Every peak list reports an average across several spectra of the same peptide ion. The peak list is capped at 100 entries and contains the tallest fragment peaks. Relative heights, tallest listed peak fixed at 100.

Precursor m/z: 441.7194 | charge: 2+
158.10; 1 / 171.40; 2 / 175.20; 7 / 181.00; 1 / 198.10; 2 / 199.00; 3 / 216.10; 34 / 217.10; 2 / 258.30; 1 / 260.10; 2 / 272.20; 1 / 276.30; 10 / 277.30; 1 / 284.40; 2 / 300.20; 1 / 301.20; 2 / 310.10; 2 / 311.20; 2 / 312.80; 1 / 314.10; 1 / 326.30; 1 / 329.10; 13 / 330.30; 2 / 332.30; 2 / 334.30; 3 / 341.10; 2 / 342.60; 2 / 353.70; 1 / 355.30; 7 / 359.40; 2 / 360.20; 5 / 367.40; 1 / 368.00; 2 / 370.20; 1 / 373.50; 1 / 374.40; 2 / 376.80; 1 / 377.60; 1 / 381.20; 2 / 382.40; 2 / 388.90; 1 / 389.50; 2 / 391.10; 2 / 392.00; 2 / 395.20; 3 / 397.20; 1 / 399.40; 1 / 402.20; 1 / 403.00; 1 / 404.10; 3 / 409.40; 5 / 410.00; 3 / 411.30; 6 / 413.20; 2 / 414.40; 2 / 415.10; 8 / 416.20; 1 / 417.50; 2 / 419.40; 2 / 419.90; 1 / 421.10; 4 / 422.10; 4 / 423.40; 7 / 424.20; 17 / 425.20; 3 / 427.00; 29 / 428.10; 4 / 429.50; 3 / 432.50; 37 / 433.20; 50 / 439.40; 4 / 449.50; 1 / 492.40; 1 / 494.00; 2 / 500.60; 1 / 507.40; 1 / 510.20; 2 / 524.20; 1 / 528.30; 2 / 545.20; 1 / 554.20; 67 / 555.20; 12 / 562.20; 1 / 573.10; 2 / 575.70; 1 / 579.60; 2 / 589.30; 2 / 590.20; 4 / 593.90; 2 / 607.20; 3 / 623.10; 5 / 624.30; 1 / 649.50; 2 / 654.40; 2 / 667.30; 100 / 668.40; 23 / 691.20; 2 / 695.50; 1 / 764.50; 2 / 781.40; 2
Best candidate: TNLDYTR 0.99
Modified residues: none
Explained intensity: 62%
Source protein: Macrolide export protein MacA (macA, P75830)
Fragment assignments:
y1 175.20
b2-H2O 198.10
b2-NH3 199.00
b2 216.10
y2 276.30
b3 329.10
b4-NH3 427.00
b4-NH3 13C 428.10
p-H2O(2+) 433.20
y3 439.40
y4 554.20
y4 13C 555.20
b5-NH3 590.20
b5 607.20
y5 667.30
y5 13C 668.40
b6-NH3 691.20
y6 781.40

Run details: Material from Escherichia coli was analysed. Fragmentation = CID. Fragment tolerance: 0.5 m/z.